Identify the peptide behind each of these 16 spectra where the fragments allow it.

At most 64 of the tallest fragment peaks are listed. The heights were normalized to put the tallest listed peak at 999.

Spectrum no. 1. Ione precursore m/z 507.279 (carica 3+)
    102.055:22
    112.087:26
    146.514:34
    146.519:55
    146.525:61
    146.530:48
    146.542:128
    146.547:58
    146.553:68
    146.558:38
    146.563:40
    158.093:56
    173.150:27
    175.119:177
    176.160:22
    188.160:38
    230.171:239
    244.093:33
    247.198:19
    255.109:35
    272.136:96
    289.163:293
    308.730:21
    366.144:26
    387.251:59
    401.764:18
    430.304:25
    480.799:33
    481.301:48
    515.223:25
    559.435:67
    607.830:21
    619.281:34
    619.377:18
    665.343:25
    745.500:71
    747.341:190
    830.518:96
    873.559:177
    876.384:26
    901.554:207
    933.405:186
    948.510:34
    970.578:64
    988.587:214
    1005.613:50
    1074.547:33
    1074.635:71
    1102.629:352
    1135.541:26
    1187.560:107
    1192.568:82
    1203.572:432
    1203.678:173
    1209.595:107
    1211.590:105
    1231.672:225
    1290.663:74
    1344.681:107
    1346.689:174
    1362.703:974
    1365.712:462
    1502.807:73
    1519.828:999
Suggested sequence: (+229.16)-K(+229.16)GEGASNQ(+0.98)NR
Assignment confidence: good
Mods: a TMT 6/10/11-plex tag on the N-terminus, a TMT 6/10/11-plex tag on K1 and deamidation on Q8 | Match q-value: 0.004 | From protein: Ribosome-binding protein 1 (Rrbp1, Q99PL5) | Position in protein: 732-741 | Protein's organism: Mus musculus | Precursor neutral mass: 1518.815 Da
Fragment annotation:
m/z 175.119: y1
m/z 289.163: y2
m/z 619.281: y5
m/z 747.341: y7
m/z 876.384: y8
m/z 933.405: y9
m/z 387.251: b3++
m/z 830.518: b4
m/z 901.554: b5
m/z 988.587: b6
m/z 1102.629: b7
m/z 1231.672: b8
m/z 158.093: y1-NH3
m/z 272.136: y2-NH3
m/z 515.223: y4-NH3
m/z 970.578: b6-H2O
m/z 607.830: b8-NH3++
m/z 559.435: a1
m/z 745.500: a3
m/z 873.559: a5
m/z 1074.635: a7
m/z 1203.678: a8
m/z 1519.828: prec
m/z 244.093: int. GEG
m/z 102.055: imm E
m/z 112.087: imm R-NH3
m/z 230.171: whole tag

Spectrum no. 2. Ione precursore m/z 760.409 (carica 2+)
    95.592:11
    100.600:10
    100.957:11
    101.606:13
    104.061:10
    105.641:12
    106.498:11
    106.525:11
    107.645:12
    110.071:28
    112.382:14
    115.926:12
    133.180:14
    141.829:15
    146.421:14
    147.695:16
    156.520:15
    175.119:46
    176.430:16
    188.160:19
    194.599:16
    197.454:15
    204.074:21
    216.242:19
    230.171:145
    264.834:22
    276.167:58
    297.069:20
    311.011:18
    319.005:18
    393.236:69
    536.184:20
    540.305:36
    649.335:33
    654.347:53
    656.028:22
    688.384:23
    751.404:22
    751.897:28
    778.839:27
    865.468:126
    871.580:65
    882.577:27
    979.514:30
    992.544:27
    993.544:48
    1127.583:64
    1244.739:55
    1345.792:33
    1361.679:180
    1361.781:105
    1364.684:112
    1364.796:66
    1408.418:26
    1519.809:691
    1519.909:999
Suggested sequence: (+229.16)-YFNPIGAHASGR picked at isotope +1
Assignment confidence: tentative
Precursor neutral mass: 1518.803 Da (M+1 peak)
Fragment annotation:
m/z 175.119: y1
m/z 865.468: y9
m/z 979.514: y10
m/z 393.236: b1
m/z 540.305: b2
m/z 654.347: b3
m/z 751.404: b4
m/z 992.544: b7
m/z 110.071: imm H
m/z 230.171: whole tag
m/z 993.544: b7 13C

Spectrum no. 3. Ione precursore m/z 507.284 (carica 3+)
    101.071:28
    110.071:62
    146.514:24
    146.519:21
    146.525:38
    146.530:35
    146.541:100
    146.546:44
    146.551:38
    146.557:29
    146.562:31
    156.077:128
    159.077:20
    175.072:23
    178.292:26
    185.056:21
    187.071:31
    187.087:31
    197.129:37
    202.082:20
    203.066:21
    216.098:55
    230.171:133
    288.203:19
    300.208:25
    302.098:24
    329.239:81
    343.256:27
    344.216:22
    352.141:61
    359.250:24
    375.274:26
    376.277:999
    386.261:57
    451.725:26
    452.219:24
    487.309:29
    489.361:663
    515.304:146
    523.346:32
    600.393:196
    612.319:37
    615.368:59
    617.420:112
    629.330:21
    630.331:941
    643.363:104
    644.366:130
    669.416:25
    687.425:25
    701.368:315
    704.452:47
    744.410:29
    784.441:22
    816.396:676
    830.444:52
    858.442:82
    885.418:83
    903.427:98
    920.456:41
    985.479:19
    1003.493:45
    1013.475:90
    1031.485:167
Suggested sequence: (+229.16)-VGEN(+0.98)ADSQIK(+229.16)
Assignment confidence: firm
Mods: a TMT 6/10/11-plex tag on the N-terminus, deamidation on N4 and a TMT 6/10/11-plex tag on K10 | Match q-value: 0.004 | Precursor neutral mass: 1518.830 Da
Fragment annotation:
m/z 376.277: y1
m/z 489.361: y2
m/z 617.420: y3
m/z 704.452: y4
m/z 329.239: b1
m/z 386.261: b2
m/z 515.304: b3
m/z 630.331: b4
m/z 701.368: b5
m/z 816.396: b6
m/z 903.427: b7
m/z 1031.485: b8
m/z 359.250: y1-NH3
m/z 600.393: y3-NH3
m/z 687.425: y4-NH3
m/z 344.216: y4-NH3++
m/z 612.319: b4-H2O
m/z 885.418: b7-H2O
m/z 1013.475: b8-H2O
m/z 487.309: a3
m/z 1003.493: a8
m/z 159.077: int. GE-CO
m/z 175.072: int. DS-CO
m/z 185.056: int. DS-H2O
m/z 187.071: int. GE
m/z 203.066: int. DS
m/z 216.098: int. SQ
m/z 302.098: int. GEN(+0.98)
m/z 101.071: imm Q
m/z 230.171: whole tag

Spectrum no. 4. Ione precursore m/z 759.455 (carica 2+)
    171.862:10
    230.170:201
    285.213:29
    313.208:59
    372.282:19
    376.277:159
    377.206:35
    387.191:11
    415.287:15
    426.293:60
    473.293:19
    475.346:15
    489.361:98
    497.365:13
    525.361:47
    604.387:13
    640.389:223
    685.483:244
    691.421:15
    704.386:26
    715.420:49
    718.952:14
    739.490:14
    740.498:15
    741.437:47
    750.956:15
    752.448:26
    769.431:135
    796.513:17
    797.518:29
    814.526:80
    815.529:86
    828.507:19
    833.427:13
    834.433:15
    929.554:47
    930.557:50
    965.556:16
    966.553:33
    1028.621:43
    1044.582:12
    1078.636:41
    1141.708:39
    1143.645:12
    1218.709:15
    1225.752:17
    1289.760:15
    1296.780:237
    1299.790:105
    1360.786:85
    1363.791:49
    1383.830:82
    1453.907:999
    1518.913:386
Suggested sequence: (+229.16)-M(+15.99)LVDEPVLK(+229.16)
Assignment confidence: firm
Mods: a TMT 6/10/11-plex tag on the N-terminus, oxidation on M1 and a TMT 6/10/11-plex tag on K9 | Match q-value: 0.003 | From protein: Triokinase/FMN cyclase (Tkfc, Q8VC30) | Position in protein: 317-325 | Protein's organism: Mus musculus | Precursor neutral mass: 1516.895 Da
Fragment annotation:
m/z 376.277: y1
m/z 489.361: y2
m/z 685.483: y4
m/z 814.526: y5
m/z 929.554: y6
m/z 1028.621: y7
m/z 1141.708: y8
m/z 377.206: b1
m/z 704.386: b4
m/z 833.427: b5
m/z 796.513: y5-H2O
m/z 426.293: b2-CH4SO
m/z 525.361: b3-CH4SO
m/z 640.389: b4-CH4SO
m/z 769.431: b5-CH4SO
m/z 965.556: b7-CH4SO
m/z 1078.636: b8-CH4SO
m/z 230.170: whole tag
m/z 930.557: y6 13C

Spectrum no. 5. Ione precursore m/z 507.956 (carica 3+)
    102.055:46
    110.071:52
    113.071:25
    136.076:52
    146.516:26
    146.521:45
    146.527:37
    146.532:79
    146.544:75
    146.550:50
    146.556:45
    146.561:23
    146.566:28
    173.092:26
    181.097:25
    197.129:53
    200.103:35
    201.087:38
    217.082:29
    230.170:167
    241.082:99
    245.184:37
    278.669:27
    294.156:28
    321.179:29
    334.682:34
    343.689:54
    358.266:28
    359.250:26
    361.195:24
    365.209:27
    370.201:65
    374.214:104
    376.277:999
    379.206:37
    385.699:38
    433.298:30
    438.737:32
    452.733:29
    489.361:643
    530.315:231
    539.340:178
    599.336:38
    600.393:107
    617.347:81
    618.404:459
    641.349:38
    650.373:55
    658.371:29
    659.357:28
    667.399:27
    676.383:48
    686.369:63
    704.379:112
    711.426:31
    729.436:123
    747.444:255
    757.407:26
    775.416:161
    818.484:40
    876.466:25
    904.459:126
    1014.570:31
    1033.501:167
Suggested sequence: K(+229.16)GDSSAEELK(+229.16)
Assignment confidence: tentative
Other possibilities: (+229.16)-KGDSSAEELK(+229.16) (tentative)
From protein: Large ribosomal subunit protein eL13 (Rpl13, P47963) | Position in protein: 136-145 | Protein's organism: Mus musculus | Precursor neutral mass: 1520.846 Da
Fragment annotation under the best match:
m/z 376.277: y1
m/z 489.361: y2
m/z 245.184: y2++
m/z 618.404: y3
m/z 747.444: y4
m/z 818.484: y5
m/z 530.315: b3
m/z 617.347: b4
m/z 704.379: b5
m/z 775.416: b6
m/z 904.459: b7
m/z 452.733: b7++
m/z 1033.501: b8
m/z 358.266: y1-H2O
m/z 359.250: y1-NH3
m/z 600.393: y3-H2O
m/z 729.436: y4-H2O
m/z 599.336: b4-H2O
m/z 686.369: b5-H2O
m/z 343.689: b5-H2O++
m/z 757.407: b6-H2O
m/z 379.206: b6-H2O++
m/z 676.383: a5
m/z 876.466: a7
m/z 173.092: int. AE-CO
m/z 201.087: int. AE
m/z 102.055: imm E
m/z 230.170: whole tag

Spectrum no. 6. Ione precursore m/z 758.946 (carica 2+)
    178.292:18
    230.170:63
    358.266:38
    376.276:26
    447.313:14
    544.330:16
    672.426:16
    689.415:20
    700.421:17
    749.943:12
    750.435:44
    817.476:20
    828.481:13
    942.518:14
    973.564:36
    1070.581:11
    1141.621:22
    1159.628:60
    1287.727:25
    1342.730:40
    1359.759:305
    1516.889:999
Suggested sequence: K(+229.16)GEGVQNQAK(+229.16)
Assignment confidence: fair
Other possibilities: (+229.16)-KGEGVQNQAK(+229.16) (speculative)
From protein: Ribosome-binding protein 1 (Rrbp1, Q99PL5) | Protein's organism: Mus musculus | Precursor neutral mass: 1515.877 Da
Fragment annotation under the best match:
m/z 376.276: y1
m/z 447.313: y2
m/z 689.415: y4
m/z 817.476: y5
m/z 973.564: y7
m/z 1159.628: y9
m/z 544.330: b3
m/z 700.421: b5
m/z 828.481: b6
m/z 942.518: b7
m/z 1070.581: b8
m/z 1141.621: b9
m/z 358.266: y1-H2O
m/z 672.426: a5
m/z 749.943: prec-H2O++
m/z 750.435: prec-NH3++
m/z 1516.889: prec
m/z 230.170: whole tag

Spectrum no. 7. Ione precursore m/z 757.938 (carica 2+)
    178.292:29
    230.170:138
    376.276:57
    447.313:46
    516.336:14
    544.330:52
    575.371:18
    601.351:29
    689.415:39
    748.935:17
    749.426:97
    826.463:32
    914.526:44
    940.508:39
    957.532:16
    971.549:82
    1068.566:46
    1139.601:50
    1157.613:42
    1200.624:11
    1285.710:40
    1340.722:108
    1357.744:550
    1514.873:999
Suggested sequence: K(+229.16)GEGPQNQAK(+229.16)
Assignment confidence: tentative
Other possibilities: (+229.16)-KGEGPQNQAK(+229.16) (tentative)
From protein: Ribosome-binding protein 1 (Rrbp1, Q99PL5) | Position in protein: 662-671 | Protein's organism: Mus musculus | Precursor neutral mass: 1513.861 Da
Fragment annotation under the best match:
m/z 376.276: y1
m/z 447.313: y2
m/z 575.371: y3
m/z 689.415: y4
m/z 914.526: y6
m/z 971.549: y7
m/z 1157.613: y9
m/z 544.330: b3
m/z 601.351: b4
m/z 826.463: b6
m/z 940.508: b7
m/z 1068.566: b8
m/z 1139.601: b9
m/z 516.336: a3
m/z 748.935: prec-H2O++
m/z 749.426: prec-NH3++
m/z 1514.873: prec
m/z 230.170: whole tag

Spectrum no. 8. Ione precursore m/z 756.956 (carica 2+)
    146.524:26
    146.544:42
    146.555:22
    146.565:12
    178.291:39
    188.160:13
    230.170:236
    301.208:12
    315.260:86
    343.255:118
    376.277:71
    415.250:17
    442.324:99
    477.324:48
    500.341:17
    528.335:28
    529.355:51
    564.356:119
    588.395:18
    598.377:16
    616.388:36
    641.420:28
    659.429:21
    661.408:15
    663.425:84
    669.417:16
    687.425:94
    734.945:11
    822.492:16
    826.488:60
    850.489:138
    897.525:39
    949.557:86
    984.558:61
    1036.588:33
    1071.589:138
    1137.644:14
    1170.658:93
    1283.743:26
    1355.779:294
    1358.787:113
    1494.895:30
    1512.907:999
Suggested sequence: (+229.16)-LVSSAYVSTK(+229.16)
Assignment confidence: firm
Mods: a TMT 6/10/11-plex tag on the N-terminus and a TMT 6/10/11-plex tag on K10 | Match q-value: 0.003 | From protein: Perilipin-2 (Plin2, P43883) | Position in protein: 28-37 | Protein's organism: Mus musculus | Precursor neutral mass: 1511.897 Da
Fragment annotation:
m/z 376.277: y1
m/z 477.324: y2
m/z 564.356: y3
m/z 663.425: y4
m/z 826.488: y5
m/z 897.525: y6
m/z 984.558: y7
m/z 1071.589: y8
m/z 1170.658: y9
m/z 343.255: b1
m/z 442.324: b2
m/z 529.355: b3
m/z 616.388: b4
m/z 687.425: b5
m/z 850.489: b6
m/z 949.557: b7
m/z 1036.588: b8
m/z 1137.644: b9
m/z 598.377: b4-H2O
m/z 669.417: b5-H2O
m/z 315.260: a1
m/z 588.395: a4
m/z 659.429: a5
m/z 822.492: a6
m/z 1512.907: prec
m/z 230.170: whole tag

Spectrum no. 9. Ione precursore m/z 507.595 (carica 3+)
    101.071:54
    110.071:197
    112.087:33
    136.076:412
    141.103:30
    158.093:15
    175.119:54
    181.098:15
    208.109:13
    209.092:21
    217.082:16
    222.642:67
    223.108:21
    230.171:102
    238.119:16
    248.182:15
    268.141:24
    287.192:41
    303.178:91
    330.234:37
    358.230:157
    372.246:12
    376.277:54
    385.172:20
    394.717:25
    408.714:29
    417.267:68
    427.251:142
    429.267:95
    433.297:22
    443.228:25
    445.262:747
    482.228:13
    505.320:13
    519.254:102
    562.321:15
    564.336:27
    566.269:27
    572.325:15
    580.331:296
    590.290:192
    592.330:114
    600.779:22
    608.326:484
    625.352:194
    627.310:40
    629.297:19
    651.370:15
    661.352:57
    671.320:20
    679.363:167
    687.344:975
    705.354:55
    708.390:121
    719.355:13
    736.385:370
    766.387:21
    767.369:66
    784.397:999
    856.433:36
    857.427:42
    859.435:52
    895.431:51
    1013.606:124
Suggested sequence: (+229.16)-GASYQPPASEQR picked at isotope +1
Assignment confidence: firm
Mods: a TMT 6/10/11-plex tag on the N-terminus | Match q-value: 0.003 | From protein: CD5 antigen-like (Cd5l, Q9QWK4) | Position in protein: 79-90 | Protein's organism: Mus musculus | Precursor neutral mass: 1519.763 Da (M+1 peak)
Fragment annotation:
m/z 175.119: y1
m/z 303.178: y2
m/z 519.254: y4
m/z 590.290: y5
m/z 687.344: y6
m/z 784.397: y7
m/z 287.192: b1
m/z 358.230: b2
m/z 445.262: b3
m/z 608.326: b4
m/z 736.385: b5
m/z 158.093: y1-NH3
m/z 766.387: y7-H2O
m/z 767.369: y7-NH3
m/z 895.431: y8-NH3
m/z 427.251: b3-H2O
m/z 719.355: b5-NH3
m/z 330.234: a2
m/z 417.267: a3
m/z 580.331: a4
m/z 708.390: a5
m/z 217.082: int. SE
m/z 385.172: int. PASE
m/z 482.228: int. PPASE
m/z 101.071: imm Q
m/z 112.087: imm R-NH3
m/z 136.076: imm Y
m/z 230.171: whole tag

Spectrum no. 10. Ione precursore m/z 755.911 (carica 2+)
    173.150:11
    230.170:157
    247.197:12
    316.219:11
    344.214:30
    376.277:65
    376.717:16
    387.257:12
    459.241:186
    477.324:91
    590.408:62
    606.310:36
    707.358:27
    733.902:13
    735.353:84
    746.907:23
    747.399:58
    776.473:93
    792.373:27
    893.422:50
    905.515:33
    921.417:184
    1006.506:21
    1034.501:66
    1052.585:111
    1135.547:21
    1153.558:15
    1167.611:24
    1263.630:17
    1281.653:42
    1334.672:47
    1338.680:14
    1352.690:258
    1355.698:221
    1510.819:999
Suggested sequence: (+229.16)-NN(+0.98)FEGEITK(+229.16)
Assignment confidence: firm
Mods: a TMT 6/10/11-plex tag on the N-terminus, deamidation on N2 and a TMT 6/10/11-plex tag on K9 | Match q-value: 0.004 | From protein: Protein disulfide-isomerase (P4hb, P09103) | Position in protein: 216-224 | Protein's organism: Mus musculus | Precursor neutral mass: 1509.807 Da
Fragment annotation:
m/z 376.277: y1
m/z 477.324: y2
m/z 590.408: y3
m/z 776.473: y5
m/z 905.515: y6
m/z 1052.585: y7
m/z 1167.611: y8
m/z 344.214: b1
m/z 459.241: b2
m/z 606.310: b3
m/z 735.353: b4
m/z 792.373: b5
m/z 921.417: b6
m/z 1034.501: b7
m/z 1135.547: b8
m/z 316.219: a1
m/z 707.358: a4
m/z 893.422: a6
m/z 1006.506: a7
m/z 746.907: prec-H2O++
m/z 747.399: prec-NH3++
m/z 1510.819: prec
m/z 230.170: whole tag

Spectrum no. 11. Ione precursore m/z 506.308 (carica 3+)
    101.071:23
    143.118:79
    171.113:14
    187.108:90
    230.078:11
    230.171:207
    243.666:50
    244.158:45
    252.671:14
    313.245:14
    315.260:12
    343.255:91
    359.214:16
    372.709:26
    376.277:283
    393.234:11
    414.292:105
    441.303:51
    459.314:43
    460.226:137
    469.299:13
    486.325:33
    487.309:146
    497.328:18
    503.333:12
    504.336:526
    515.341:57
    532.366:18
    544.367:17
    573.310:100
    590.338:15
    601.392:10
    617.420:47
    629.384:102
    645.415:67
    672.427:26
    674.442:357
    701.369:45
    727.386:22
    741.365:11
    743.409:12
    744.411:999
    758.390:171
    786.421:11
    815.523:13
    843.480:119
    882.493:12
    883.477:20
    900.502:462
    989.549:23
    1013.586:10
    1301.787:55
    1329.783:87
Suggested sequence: (+229.16)-IATNDVGIQK(+229.16)
Assignment confidence: firm
Mods: a TMT 6/10/11-plex tag on the N-terminus and a TMT 6/10/11-plex tag on K10 | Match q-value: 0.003 | From protein: Electron transfer flavoprotein-ubiquinone oxidoreductase, mitochondrial (Etfdh, Q921G7) | Position in protein: 213-222 | Protein's organism: Mus musculus | Precursor neutral mass: 1515.902 Da
Fragment annotation:
m/z 376.277: y1
m/z 504.336: y2
m/z 252.671: y2++
m/z 617.420: y3
m/z 674.442: y4
m/z 343.255: b1
m/z 414.292: b2
m/z 515.341: b3
m/z 629.384: b4
m/z 744.411: b5
m/z 843.480: b6
m/z 900.502: b7
m/z 1013.586: b8
m/z 486.325: y2-H2O
m/z 487.309: y2-NH3
m/z 244.158: y2-NH3++
m/z 497.328: b3-H2O
m/z 727.386: b5-NH3
m/z 882.493: b7-H2O
m/z 883.477: b7-NH3
m/z 315.260: a1
m/z 601.392: a4
m/z 143.118: int. GI-CO
m/z 171.113: int. GI
m/z 230.078: int. ND
m/z 101.071: imm Q
m/z 230.171: whole tag

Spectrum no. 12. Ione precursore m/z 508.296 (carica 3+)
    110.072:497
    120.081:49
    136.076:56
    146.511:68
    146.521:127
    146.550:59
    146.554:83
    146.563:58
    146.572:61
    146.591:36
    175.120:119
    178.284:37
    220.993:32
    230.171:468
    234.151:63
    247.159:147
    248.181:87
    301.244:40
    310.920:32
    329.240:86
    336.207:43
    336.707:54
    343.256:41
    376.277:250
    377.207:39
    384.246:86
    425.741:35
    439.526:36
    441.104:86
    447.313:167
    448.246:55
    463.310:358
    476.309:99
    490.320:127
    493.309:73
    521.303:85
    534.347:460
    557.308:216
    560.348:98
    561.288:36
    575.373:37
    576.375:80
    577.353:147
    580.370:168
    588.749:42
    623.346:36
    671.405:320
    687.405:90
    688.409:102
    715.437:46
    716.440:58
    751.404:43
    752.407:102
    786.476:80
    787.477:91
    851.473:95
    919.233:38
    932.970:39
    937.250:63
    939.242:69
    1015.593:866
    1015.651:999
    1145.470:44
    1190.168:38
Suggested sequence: (+229.16)-VFM(+15.99)QVHASK(+229.16) picked at isotope +2
Assignment confidence: firm
Mods: a TMT 6/10/11-plex tag on the N-terminus, oxidation on M3 and a TMT 6/10/11-plex tag on K9 | From protein: Mitochondrial adenyl nucleotide antiporter SLC25A23 (Slc25a23, Q6GQS1) | Position in protein: 210-218 | Protein's organism: Mus musculus | Precursor neutral mass: 1521.866 Da (M+2 peak)
Fragment annotation:
m/z 376.277: y1
m/z 463.310: y2
m/z 534.347: y3
m/z 671.405: y4
m/z 336.207: y4++
m/z 329.240: b1
m/z 476.309: b2
m/z 623.346: b3
m/z 751.404: b4
m/z 687.405: b4-CH4SO
m/z 786.476: b5-CH4SO
m/z 301.244: a1
m/z 110.072: imm H
m/z 120.081: imm F
m/z 230.171: whole tag
m/z 336.707: y4++ 13C
m/z 688.409: b4-CH4SO 13C
m/z 752.407: b4 13C
m/z 787.477: b5-CH4SO 13C

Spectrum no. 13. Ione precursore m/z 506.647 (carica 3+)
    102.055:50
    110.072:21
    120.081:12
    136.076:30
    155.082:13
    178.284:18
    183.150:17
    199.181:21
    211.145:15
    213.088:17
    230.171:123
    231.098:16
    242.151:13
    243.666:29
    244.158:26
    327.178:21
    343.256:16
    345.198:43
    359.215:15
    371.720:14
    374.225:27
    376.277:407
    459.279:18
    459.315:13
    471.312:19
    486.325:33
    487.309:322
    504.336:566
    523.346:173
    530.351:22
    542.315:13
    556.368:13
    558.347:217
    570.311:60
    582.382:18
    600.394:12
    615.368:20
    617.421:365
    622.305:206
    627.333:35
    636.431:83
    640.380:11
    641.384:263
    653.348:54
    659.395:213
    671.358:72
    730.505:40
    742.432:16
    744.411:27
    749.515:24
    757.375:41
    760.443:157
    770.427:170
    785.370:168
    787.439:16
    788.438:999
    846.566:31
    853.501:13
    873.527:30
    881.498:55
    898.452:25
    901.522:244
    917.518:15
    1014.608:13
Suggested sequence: (+229.16)-DPQTPLIFK(+229.16) picked at isotope +1
Assignment confidence: good
Mods: a TMT 6/10/11-plex tag on the N-terminus and a TMT 6/10/11-plex tag on K9 | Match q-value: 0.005 | From protein: Presequence protease, mitochondrial (Pitrm1, Q8K411) | Position in protein: 191-199 | Protein's organism: Mus musculus | Precursor neutral mass: 1516.919 Da (M+1 peak)
Fragment annotation:
m/z 376.277: y1
m/z 523.346: y2
m/z 636.431: y3
m/z 749.515: y4
m/z 846.566: y5
m/z 345.198: b1
m/z 570.311: b3
m/z 671.358: b4
m/z 881.498: b6
m/z 653.348: b4-H2O
m/z 542.315: a3
m/z 853.501: a6
m/z 120.081: imm F
m/z 230.171: whole tag

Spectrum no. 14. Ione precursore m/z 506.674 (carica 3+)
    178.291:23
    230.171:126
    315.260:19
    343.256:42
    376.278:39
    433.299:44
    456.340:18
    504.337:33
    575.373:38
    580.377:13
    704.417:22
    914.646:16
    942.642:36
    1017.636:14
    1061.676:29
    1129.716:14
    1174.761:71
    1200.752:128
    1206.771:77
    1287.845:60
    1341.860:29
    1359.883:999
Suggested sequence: (+229.16)-LIK(+229.16)EAAGK(+229.16) picked at isotope +1
Assignment confidence: firm
Mods: a TMT 6/10/11-plex tag on the N-terminus, a TMT 6/10/11-plex tag on K3 and a TMT 6/10/11-plex tag on K8 | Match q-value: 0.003 | Precursor neutral mass: 1517.000 Da (M+1 peak)
Fragment annotation:
m/z 376.278: y1
m/z 433.299: y2
m/z 504.337: y3
m/z 575.373: y4
m/z 704.417: y5
m/z 1061.676: y6
m/z 1174.761: y7
m/z 343.256: b1
m/z 456.340: b2
m/z 942.642: b4
m/z 315.260: a1
m/z 914.646: a4
m/z 230.171: whole tag

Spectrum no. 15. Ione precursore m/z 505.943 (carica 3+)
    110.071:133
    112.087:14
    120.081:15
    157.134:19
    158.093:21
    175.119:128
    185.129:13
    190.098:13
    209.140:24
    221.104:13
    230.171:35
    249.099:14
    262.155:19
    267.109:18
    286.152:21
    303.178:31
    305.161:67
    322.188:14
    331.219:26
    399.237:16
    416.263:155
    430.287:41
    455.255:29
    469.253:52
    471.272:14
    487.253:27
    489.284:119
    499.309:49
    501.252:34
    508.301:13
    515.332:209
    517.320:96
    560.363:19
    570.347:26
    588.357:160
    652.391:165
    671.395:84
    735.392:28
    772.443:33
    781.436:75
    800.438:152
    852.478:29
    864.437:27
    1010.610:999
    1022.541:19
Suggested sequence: (+229.16)-TVSAM(+15.99)Q(+0.98)HVLQR
Assignment confidence: firm
Mods: a TMT 6/10/11-plex tag on the N-terminus, oxidation on M5 and deamidation on Q6 | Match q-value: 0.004 | From protein: Pyridoxal kinase (Pdxk, Q8K183) | Position in protein: 259-269 | Protein's organism: Mus musculus | Precursor neutral mass: 1514.807 Da
Fragment annotation:
m/z 175.119: y1
m/z 303.178: y2
m/z 416.263: y3
m/z 515.332: y4
m/z 652.391: y5
m/z 781.436: y6
m/z 331.219: b1
m/z 430.287: b2
m/z 517.320: b3
m/z 588.357: b4
m/z 735.392: b5
m/z 864.437: b6
m/z 501.252: b7++
m/z 158.093: y1-NH3
m/z 286.152: y2-NH3
m/z 399.237: y3-NH3
m/z 1022.541: y9-CH4SO
m/z 499.309: b3-H2O
m/z 570.347: b4-H2O
m/z 671.395: b5-CH4SO
m/z 800.438: b6-CH4SO
m/z 560.363: a4
m/z 267.109: int. Q(+0.98)H
m/z 110.071: imm H
m/z 112.087: imm R-NH3
m/z 230.171: whole tag

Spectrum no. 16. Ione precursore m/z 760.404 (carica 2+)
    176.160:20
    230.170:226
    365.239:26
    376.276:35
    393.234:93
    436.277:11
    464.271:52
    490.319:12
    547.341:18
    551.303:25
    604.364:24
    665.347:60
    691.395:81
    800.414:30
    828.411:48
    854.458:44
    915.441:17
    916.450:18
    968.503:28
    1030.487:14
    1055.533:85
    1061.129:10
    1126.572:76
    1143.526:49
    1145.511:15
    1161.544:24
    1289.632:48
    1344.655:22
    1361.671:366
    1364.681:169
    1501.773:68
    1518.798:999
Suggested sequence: (+229.16)-YASNYSGGNK(+229.16) picked at isotope +1
Assignment confidence: firm
Mods: a TMT 6/10/11-plex tag on the N-terminus and a TMT 6/10/11-plex tag on K10 | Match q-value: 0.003 | From protein: Phospholipid-transporting ATPase ABCA1 (Abca1, P41233) | Position in protein: 2041-2050 | Protein's organism: Mus musculus | Precursor neutral mass: 1518.793 Da (M+1 peak)
Fragment annotation:
m/z 376.276: y1
m/z 490.319: y2
m/z 547.341: y3
m/z 604.364: y4
m/z 691.395: y5
m/z 854.458: y6
m/z 968.503: y7
m/z 1055.533: y8
m/z 1126.572: y9
m/z 393.234: b1
m/z 464.271: b2
m/z 551.303: b3
m/z 665.347: b4
m/z 828.411: b5
m/z 915.441: b6
m/z 1143.526: b9
m/z 365.239: a1
m/z 436.277: a2
m/z 800.414: a5
m/z 1518.798: prec
m/z 230.170: whole tag
m/z 916.450: b6 13C

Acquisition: Species: Mus musculus. Liver lysed in SDS buffer with light IAA; reversible oxidations reduced with DTT and alkylated with heavy IAA; TCA precipitation, Lys-C/trypsin digestion, TMT labelling, high-pH reverse-phase fractionation, nano-LC-MS/MS on Orbitrap Fusion Lumos; MaxQuant. Recorded for this sample: strain: C57BL/6J background; material: liver; tmt channels: wild type and ob/ob mouse livers. Proteins were subjected to digestion with trypsin. Note that the instrument was Orbitrap Fusion Lumos. Fragments with a clear isotope pattern were recalculated as singly charged ions.